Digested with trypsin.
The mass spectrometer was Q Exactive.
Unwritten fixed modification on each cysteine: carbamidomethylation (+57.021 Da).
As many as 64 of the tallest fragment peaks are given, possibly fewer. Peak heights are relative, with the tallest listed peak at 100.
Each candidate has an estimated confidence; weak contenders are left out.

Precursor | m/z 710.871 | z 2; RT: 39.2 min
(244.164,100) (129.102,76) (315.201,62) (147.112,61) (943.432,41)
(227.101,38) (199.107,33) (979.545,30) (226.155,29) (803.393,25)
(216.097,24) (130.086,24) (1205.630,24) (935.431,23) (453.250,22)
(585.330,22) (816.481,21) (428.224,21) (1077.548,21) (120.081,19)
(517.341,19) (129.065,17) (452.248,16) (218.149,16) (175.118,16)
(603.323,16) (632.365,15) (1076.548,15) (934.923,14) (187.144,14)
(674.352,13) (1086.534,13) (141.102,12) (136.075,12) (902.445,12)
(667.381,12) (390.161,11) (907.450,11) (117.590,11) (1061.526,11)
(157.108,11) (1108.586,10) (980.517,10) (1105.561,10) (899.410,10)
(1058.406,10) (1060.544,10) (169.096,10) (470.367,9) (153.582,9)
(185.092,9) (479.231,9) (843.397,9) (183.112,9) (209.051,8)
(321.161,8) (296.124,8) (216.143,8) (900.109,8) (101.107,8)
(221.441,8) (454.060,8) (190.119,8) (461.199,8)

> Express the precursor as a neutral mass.
1419.727 Da, obtained as 2 × (m/z − 1.00728).

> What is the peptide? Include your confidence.
TNPEYALDTIRK
Confidence: very strong, 99%

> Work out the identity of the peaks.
[(101.107, "immonium K"), (129.102, "y1-H2O"), (130.086, "y1-NH3"), (136.075, "immonium Y"), (147.112, "y1"), (216.097, "b2"), (296.124, "b3-NH3"), (390.161, "PEY internal"), (461.199, "PEYA internal"), (517.341, "y4"), (603.323, "y10++"), (632.365, "y5"), (816.481, "y7"), (979.545, "y8"), (1108.586, "y9"), (1205.630, "y10")]

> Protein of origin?
Citramalate synthase (NITMOv2_4464, A0A0K2GIQ1), residues 153 to 164.

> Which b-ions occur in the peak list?
b2.

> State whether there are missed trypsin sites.
1 found, after R11.